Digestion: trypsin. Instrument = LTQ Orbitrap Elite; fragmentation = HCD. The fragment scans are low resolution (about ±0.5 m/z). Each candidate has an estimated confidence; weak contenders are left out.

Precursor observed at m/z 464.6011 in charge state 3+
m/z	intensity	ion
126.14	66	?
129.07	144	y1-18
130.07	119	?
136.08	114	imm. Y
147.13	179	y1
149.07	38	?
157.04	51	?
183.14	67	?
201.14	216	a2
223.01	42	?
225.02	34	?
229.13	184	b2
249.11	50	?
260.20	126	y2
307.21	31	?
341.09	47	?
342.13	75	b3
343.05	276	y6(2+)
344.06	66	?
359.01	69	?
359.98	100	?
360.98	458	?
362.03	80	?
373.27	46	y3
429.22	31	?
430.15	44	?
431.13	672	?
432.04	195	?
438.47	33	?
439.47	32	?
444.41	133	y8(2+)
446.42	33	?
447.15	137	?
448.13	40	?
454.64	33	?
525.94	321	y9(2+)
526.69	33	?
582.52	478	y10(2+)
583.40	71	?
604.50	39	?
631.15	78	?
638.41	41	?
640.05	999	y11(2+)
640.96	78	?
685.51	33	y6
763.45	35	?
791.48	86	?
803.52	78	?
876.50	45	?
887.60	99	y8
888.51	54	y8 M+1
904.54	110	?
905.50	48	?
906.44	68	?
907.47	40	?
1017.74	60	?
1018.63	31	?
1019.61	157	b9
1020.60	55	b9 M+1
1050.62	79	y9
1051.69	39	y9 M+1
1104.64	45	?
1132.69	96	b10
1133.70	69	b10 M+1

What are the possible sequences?
IDLYSDRGVLLK
Conf.: 0.99

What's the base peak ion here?
m/z 640.05 = y11(2+); the last 11 residues (DLYSDRGVLLK), charge 2+.

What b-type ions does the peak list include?
b2, b3, b9 and b10.

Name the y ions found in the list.
y1, y2, y3, y6, y8, y9, y10 and y11.

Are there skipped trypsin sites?
1 in total, after R7.